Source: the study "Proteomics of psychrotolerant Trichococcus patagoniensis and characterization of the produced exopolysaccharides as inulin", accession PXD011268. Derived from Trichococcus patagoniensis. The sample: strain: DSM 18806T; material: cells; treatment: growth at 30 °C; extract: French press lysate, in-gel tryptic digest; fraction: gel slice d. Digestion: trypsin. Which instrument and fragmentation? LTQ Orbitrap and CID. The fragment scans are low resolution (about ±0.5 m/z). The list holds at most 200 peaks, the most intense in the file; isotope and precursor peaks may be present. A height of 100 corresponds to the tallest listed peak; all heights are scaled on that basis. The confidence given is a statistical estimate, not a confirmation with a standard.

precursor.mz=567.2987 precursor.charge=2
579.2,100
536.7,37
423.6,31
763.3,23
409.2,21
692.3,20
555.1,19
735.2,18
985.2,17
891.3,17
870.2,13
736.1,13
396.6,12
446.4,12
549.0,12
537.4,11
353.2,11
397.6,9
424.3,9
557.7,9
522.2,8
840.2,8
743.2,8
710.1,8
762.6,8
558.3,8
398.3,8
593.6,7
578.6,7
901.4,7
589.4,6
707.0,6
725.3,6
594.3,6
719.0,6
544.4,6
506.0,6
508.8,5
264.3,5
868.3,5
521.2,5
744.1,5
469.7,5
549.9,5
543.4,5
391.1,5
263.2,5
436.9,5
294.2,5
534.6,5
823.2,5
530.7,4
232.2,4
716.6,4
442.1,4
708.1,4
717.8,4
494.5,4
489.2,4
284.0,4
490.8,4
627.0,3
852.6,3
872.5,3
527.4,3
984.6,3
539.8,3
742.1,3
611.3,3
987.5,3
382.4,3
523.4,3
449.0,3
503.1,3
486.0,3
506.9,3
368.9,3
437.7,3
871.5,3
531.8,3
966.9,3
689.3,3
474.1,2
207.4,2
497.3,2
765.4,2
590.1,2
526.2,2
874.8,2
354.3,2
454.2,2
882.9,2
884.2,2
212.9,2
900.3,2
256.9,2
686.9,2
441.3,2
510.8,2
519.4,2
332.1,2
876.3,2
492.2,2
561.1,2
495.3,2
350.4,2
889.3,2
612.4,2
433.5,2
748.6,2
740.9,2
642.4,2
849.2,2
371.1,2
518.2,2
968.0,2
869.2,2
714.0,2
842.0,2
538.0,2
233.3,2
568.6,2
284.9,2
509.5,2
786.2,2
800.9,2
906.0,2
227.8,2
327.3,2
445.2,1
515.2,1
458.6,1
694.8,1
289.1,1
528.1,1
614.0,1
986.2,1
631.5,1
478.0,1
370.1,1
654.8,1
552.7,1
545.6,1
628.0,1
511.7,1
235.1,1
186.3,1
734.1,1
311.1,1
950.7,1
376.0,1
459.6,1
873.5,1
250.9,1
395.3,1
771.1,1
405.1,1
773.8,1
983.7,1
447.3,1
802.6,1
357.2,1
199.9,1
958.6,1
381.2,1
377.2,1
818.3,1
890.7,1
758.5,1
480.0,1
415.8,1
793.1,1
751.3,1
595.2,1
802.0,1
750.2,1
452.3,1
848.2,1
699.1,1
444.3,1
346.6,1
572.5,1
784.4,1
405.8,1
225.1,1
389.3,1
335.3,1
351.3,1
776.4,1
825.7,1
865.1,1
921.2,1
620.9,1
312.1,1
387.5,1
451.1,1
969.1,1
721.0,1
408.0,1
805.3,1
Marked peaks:
- 294.2: y2+
- 409.2: y3+
- 522.2: y4+
- 579.2: y5+
- 692.3: y6+
- 763.3: y7+
- 891.3: y8+
- 446.4: y8++
- 442.1: b4+
- 555.1: b5+
- 725.3: b7+
- 840.2: b8+
- 353.2: b3-H2O+
- 424.3: b4-H2O+
- 558.3: precursor-H2O++
- 354.3: b3-H2O+ isotope
Candidate: ELQALGLDM[Oxidation]K
P(correct): 99%
Mods: oxidation on M9; Formula: C48H84N12O17S; Monoisotopic mass: 1132.5798 Da; Mass error: +2.7 ppm; Explained intensity: 31%; Source protein: DNA-directed RNA polymerase subunit beta (rpoB, A0A2T5IJE2); Organism: Trichococcus patagoniensis; Observed mass: 1132.583 Da